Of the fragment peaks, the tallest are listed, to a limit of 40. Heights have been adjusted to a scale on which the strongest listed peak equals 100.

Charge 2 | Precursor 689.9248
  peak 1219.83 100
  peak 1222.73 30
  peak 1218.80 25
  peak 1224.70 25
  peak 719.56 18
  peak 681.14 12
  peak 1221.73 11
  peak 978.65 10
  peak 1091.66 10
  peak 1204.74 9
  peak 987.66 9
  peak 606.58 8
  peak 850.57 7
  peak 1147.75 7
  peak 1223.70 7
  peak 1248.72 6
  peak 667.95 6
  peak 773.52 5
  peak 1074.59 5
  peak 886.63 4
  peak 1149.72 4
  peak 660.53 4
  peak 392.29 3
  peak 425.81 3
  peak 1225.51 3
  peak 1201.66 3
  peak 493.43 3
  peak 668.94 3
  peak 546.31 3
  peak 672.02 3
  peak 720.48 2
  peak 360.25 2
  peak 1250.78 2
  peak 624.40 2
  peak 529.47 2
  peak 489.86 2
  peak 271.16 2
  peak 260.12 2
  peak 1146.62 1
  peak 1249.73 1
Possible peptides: {"(+304.21)-STLIMQLLR": "99%"}
Formula: C55[13C]7H112N14[15N]2O16S; Theoretical neutral mass: 1377.8338 Da; Precursor error: +0.9 ppm; Intensity explained: 30%
Assignments:
* 660.53 = y5
* 773.52 = y6
* 886.63 = y7
* 987.66 = y8
* 392.29 = b1
* 493.43 = b2
* 606.58 = b3
* 719.56 = b4
* 850.57 = b5
* 978.65 = b6
* 1091.66 = b7
* 1204.74 = b8
* 1074.59 = b7-NH3
* 681.14 = precursor-H2O++
* 720.48 = b4 M+1

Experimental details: Sample origin: Mus musculus. Sample details: material: retina; mixed conditions: nine mouse strains at 4, 12 and 18 months, both sexes, plus pooled carrier channel. Digest: trypsin. Instrument: Orbitrap Eclipse (fragmentation by CID). Fragment tolerance: 0.5 m/z.